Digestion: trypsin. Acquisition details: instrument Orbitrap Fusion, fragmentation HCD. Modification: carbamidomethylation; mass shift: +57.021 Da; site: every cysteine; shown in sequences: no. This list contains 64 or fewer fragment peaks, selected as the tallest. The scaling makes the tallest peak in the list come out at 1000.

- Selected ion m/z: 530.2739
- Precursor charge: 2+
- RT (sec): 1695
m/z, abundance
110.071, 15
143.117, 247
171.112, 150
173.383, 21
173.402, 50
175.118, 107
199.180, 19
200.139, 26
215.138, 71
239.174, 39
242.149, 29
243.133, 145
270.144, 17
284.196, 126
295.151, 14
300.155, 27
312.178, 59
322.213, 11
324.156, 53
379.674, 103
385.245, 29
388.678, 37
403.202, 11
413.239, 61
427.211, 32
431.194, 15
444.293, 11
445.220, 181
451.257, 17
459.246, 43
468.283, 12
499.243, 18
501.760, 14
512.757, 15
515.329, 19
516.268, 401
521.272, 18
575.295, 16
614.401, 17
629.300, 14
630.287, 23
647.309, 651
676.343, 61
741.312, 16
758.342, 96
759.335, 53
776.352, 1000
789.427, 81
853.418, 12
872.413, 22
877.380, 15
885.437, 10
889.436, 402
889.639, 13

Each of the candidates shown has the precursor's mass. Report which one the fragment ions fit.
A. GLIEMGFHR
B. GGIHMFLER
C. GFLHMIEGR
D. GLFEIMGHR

GLIEMGFHR, listed as A. Matched b and y fragment ions: 15 for A, 3 for B, 3 for C and 7 for D.

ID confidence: 0.99
Fragment assignments:
  110.071 H immonium
  143.117 a2
  171.112 b2
  175.118 y1
  215.138 internal IE-CO
  243.133 internal IE
  284.196 b3
  295.151 y2-NH3
  312.178 y2
  324.156 y5²⁺
  379.674 y6-H2O²⁺
  385.245 a4
  388.678 y6²⁺
  413.239 b4
  431.194 internal IEMG
  445.220 y7²⁺
  459.246 y3
  499.243 y4-NH3
  501.760 y8²⁺
  516.268 y4
  521.272 precursor-H2O²⁺
  630.287 y5-NH3
  647.309 y5
  758.342 y6-H2O
  776.352 y6
  872.413 y7-NH3
  885.437 b8
  889.436 y7